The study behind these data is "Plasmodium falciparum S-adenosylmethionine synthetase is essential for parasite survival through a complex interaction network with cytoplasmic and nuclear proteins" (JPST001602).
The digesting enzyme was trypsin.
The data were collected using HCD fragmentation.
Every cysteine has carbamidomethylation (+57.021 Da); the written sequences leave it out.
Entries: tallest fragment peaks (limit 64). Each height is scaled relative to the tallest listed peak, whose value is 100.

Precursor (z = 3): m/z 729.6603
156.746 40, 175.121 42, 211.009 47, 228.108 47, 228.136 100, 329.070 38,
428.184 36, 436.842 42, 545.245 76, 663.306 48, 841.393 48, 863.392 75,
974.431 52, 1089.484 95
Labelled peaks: 175.121 -> y1 | 545.245 -> y10 2+ | 663.306 -> y6 | 841.393 -> b7 | 863.392 -> y8 | 974.431 -> y9-H2O | 1089.484 -> y10
Top candidate: VSEHTWTEQPEAESSQADR
ID confidence: 90%
Elemental formula: C90H135N27O37
Mass error: +3.6 ppm
Matched intensity: 56%
Bond coverage: 5 of 18
Observed mass: 2185.959 Da
Peptide ends: one end was not made by the enzyme
Residues the ladder does not order: V1-T7, E8-Q9, P10-E11, A12-E13, S14-D18